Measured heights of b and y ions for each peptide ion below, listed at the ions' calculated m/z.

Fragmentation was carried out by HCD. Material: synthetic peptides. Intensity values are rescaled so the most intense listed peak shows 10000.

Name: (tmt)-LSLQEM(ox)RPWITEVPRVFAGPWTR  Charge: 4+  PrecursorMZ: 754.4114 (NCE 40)
175.119/5801 [y1] 276.167/600 [y2] 280.153/200 [y4 2+] 343.254/2800 [b1] 430.286/2800 [b2]
543.370/3799 [b3] 545.301/400 [y9 2+] 552.308/400 [b7 2+] 559.299/1000 [y4] 593.828/1600 [y10 2+]
616.320/2600 [y5] 638.012/200 [y16 3+] 643.362/7598 [y11 2+] 671.429/3999 [b4] 687.357/3401 [y6]
690.046/800 [y17 3+] 693.874/400 [b9 2+] 707.883/1200 [y12 2+] 750.416/600 [b10 2+] 758.407/2200 [y13 2+]
800.472/5200 [b5] 800.940/200 [b11 2+] 814.949/2400 [y14 2+] 819.449/3201 [b19 3+] 834.426/4600 [y7]
865.461/1400 [b12 2+] 907.989/1600 [y15 2+] 914.995/400 [b13 2+] 933.494/5400 [y8] 947.507/800 [b6]
956.515/10000 [y16 2+]

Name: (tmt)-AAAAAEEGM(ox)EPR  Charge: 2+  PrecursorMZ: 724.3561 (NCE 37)
175.119/1100 [y1] 272.172/10000 [y2] 301.207/2300 [b1] 372.244/2200 [b2] 401.214/500 [y3]
443.282/2400 [b3] 514.319/2000 [b4] 585.356/1801 [b5] 605.271/600 [y5] 714.398/2600 [b6]
734.314/300 [y6] 843.441/1801 [b7] 900.462/1600 [b8] 934.393/100 [y8] 1005.431/200 [y9]
1047.498/300 [b9] 1076.468/200 [y10] 1147.505/400 [y11] 1176.540/600 [b10]

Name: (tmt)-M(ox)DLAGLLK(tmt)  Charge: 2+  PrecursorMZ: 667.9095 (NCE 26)
376.276/7598 [y1] 377.206/1801 [b1] 489.360/5098 [y2] 492.233/8901 [b2] 602.444/1300 [y3]
605.317/2800 [b3] 659.465/3999 [y4] 676.354/1801 [b4] 730.502/5098 [y5] 733.375/900 [b5]
843.586/10000 [y6] 846.459/2100 [b6] 958.613/3000 [y7] 959.543/3000 [b7]

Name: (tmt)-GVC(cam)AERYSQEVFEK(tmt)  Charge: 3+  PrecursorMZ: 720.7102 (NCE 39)
287.192/3264 [b1] 376.276/10000 [y1] 386.260/2856 [b2] 451.739/1428 [b6 2+] 505.318/4695 [y2]
546.291/2449 [b3] 617.328/3264 [b4] 640.816/1021 [b9 2+] 652.387/6733 [y3] 705.338/4897 [b10 2+]
707.880/1632 [y9 2+] 746.370/4082 [b5] 751.455/3674 [y4] 754.872/1837 [b11 2+] 828.406/1021 [b12 2+]
880.498/1632 [y5] 887.935/816 [y12 2+] 892.927/1632 [b13 2+] 1095.588/612 [y7]

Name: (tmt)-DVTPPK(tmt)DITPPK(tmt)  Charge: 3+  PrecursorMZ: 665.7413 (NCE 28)
285.694/500 [y3 2+] 345.197/3701 [b1] 376.276/3501 [y1] 444.266/2600 [b2] 473.328/2700 [y2]
545.313/4700 [b3] 548.842/1100 [b6 2+] 570.381/10000 [y3] 606.355/9702 [b7 2+] 628.903/200 [y7 2+]
642.366/200 [b4] 662.897/2500 [b8 2+] 671.429/2700 [y4] 677.429/1300 [y8 2+] 713.421/4700 [b9 2+]
725.955/7500 [y9 2+] 761.948/300 [b10 2+] 776.479/1700 [y10 2+] 784.513/1801 [y5] 826.013/1000 [y11 2+]
899.540/1000 [y6] 1211.704/600 [b7] 1256.798/100 [y7] 1324.788/200 [b8] 1353.851/300 [y8]
1425.835/500 [b9] 1450.903/200 [y9]

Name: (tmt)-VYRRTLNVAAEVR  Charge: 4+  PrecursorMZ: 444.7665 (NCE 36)
175.119/5977 [y1] 237.637/122 [y4 2+] 268.840/366 [b4 3+] 274.187/10000 [y2] 302.522/488 [b5 3+]
324.705/244 [b3 2+] 329.239/488 [b1] 340.217/244 [b6 3+] 378.231/4634 [b7 3+] 402.756/366 [b4 2+]
403.230/2805 [y3] 411.254/1830 [b8 3+] 434.933/2805 [b9 3+] 458.612/1708 [b10 3+] 474.267/7803 [y4]
492.302/1219 [b2] 501.626/2317 [b11 3+] 509.822/610 [b6 2+] 534.649/244 [b12 3+] 545.304/5488 [y5]
566.843/2805 [b7 2+] 616.377/1097 [b8 2+] 644.373/975 [y6] 651.896/1586 [b9 2+] 687.414/854 [b10 2+]
751.936/732 [b11 2+] 758.416/244 [y7] 871.500/366 [y8]

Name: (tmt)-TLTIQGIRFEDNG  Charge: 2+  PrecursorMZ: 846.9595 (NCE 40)
331.218/9302 [b1] 444.302/5698 [b2] 545.350/10000 [b3] 556.853/800 [b8 2+] 658.434/3899 [b4]
694.909/1200 [b10 2+] 737.321/1000 [y6] 752.422/2700 [b11 2+] 786.492/5098 [b5] 843.514/6499 [b6]
907.427/1700 [y8] 956.598/1400 [b7] 1035.485/2200 [y9] 1148.569/1100 [y10] 1249.617/2200 [y11]
1362.701/1400 [y12]

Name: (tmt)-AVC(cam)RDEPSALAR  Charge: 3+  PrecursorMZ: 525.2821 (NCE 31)
175.119/5000 [y1] 246.156/400 [y2] 301.207/600 [b1] 307.685/1899 [y6 2+] 358.707/1400 [b4 2+]
359.240/300 [y3] 400.276/1801 [b2] 416.221/4700 [b5 2+] 430.277/600 [y4] 480.742/8398 [b6 2+]
507.770/200 [y9 2+] 517.309/1200 [y5] 529.269/100 [b7 2+] 560.306/1200 [b3] 572.785/1100 [b8 2+]
587.785/200 [y10 2+] 608.303/4099 [b9 2+] 614.362/10000 [y6] 637.320/700 [y11 2+] 664.845/5498 [b10 2+]
700.364/5000 [b11 2+] 743.405/2200 [y7] 858.432/1200 [y8] 1215.599/200 [b9]

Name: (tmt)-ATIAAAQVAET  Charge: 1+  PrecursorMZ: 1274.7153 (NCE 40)
301.207/5200 [b1] 402.255/10000 [b2] 515.339/6699 [b3] 586.376/9102 [b4] 657.413/6001 [b5]
728.450/2400 [b6] 856.509/1100 [b7]

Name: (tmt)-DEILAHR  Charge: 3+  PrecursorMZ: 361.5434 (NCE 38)
156.593/300 [y2 2+] 175.119/1100 [y1] 248.653/400 [y4 2+] 312.178/2600 [y2] 345.197/8599 [b1]
383.215/2900 [y3] 474.240/10000 [b2] 496.299/4099 [y4] 587.324/1300 [b3] 609.383/200 [y5]